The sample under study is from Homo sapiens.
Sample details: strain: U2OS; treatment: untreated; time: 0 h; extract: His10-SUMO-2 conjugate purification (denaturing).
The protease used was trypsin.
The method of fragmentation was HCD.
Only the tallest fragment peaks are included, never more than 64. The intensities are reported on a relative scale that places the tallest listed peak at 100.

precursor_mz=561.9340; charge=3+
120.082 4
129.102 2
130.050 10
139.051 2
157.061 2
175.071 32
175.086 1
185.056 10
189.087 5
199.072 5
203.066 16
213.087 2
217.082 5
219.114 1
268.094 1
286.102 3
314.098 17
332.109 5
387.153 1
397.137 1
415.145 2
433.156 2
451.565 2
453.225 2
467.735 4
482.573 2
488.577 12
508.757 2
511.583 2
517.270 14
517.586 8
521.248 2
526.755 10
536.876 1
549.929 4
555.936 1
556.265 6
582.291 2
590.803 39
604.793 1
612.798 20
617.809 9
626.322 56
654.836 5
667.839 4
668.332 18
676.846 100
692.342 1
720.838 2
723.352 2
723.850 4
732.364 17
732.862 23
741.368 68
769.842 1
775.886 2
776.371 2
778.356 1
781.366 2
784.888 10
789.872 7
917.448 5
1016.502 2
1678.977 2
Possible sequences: {"DSETAFVSRNRNC[Carbamidomethyl]K": "high, 99%"}
Elemental formula: C67H110N24O25S
Monoisotopic mass: 1682.7795 Da
Mass error: +0.4 ppm
Species: Homo sapiens
Measured neutral mass: 1682.780 Da
Order taken from the database: S8-K14
Explained peaks:
imm F: 120.08
y1-18: 129.10
a2: 175.07
b2-18: 185.06
internal-SE-28: 189.09
internal-SE-18: 199.07
b2: 203.07
internal-SE: 217.08
internal-AF: 219.11
b3-18: 314.10
b3: 332.11
b4-18: 415.15
b4: 433.16
y11^3: 451.57
y7^2: 467.74
y8-17^2: 508.76
y8^2: 517.27
precursor-18^3: 555.94
y9-17^2: 582.29
y9^2: 590.80
y10-17^2: 617.81
y10^2: 626.32
y11-18^2: 667.84
y11-17^2: 668.33
y11^2: 676.85
y12-18^2: 732.36
y12-18^2 isotope: 732.86
y12^2: 741.37
y13-18^2: 775.89
y13-17^2: 776.37
y13^2: 784.89
y8-17: 1016.50